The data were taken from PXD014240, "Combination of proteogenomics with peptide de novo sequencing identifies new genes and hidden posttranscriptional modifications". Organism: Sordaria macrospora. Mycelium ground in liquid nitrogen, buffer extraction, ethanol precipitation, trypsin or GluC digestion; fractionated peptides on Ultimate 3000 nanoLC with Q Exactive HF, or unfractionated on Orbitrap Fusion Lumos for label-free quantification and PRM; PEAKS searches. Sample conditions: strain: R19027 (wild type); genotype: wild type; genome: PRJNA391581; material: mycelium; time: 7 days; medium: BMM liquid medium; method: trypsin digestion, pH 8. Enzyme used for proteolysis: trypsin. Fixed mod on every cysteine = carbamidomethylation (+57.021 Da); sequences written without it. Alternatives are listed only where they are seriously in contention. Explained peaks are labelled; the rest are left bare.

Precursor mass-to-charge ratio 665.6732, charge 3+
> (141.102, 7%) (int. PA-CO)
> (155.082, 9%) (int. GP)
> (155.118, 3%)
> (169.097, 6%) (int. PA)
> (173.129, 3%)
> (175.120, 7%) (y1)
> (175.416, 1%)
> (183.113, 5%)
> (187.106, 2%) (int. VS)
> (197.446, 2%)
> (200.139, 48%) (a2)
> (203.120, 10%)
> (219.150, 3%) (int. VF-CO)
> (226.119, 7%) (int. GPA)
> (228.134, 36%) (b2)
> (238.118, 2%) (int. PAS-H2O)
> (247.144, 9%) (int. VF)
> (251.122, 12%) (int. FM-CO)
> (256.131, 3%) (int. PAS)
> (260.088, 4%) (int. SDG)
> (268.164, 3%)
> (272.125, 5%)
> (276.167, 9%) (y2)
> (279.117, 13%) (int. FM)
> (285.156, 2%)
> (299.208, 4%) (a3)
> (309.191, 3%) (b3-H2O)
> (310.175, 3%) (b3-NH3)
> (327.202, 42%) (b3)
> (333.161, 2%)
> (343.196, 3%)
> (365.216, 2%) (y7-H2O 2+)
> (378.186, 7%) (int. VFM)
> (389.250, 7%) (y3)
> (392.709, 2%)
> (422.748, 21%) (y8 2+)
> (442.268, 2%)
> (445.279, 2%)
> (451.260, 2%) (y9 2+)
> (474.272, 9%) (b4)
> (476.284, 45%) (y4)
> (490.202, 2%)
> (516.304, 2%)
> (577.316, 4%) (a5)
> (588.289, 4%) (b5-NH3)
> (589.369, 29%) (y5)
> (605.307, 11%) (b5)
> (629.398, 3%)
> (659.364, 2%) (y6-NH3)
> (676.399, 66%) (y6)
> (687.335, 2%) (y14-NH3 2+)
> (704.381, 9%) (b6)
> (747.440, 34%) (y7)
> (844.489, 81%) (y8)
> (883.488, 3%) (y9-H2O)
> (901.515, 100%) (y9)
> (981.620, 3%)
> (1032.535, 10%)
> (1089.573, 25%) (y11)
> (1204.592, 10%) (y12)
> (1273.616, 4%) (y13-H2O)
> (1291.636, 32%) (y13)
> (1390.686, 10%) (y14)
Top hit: NLVFMVSDGMGPASLSLTR, 0.99
Calculated monoisotopic mass: 1993.9965 Da
Mass error: +0.6 ppm
Intensity explained: 92%
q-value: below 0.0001
Source protein: Alkaline phosphatase (SMACR_01952, A0A8S8ZLL2)
Precursor neutral mass: 1993.998 Da